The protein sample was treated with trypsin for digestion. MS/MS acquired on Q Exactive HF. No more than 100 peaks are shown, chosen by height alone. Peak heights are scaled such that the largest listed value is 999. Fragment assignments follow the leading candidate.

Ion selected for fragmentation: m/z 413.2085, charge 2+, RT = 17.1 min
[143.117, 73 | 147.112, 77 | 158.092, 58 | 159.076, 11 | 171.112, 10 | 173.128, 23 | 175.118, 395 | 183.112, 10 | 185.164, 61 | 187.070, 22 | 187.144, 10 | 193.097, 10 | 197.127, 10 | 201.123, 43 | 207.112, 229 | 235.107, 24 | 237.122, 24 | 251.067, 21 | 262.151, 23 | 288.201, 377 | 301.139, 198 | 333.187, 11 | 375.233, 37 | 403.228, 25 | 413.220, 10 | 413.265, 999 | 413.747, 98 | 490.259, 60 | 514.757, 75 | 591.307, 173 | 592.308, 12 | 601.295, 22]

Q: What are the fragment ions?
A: 175.118 (y1), 288.201 (y2), 403.228 (y3), 490.259 (y4), 591.307 (y5), 235.107 (b2), 158.092 (y1-NH3), 237.122 (y4-NH3²⁺), 207.112 (a2), 592.308 (y5+i)

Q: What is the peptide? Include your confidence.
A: AYTSN[Deamidated]IR
Confidence: confident
Alternatives: none

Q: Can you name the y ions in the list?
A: y1, y2, y3, y4 and y5.

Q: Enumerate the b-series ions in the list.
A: b2.

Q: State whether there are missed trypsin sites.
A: No missed cleavages.

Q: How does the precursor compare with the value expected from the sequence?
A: A theoretical m/z of 413.2087 puts the error at -0.5 ppm.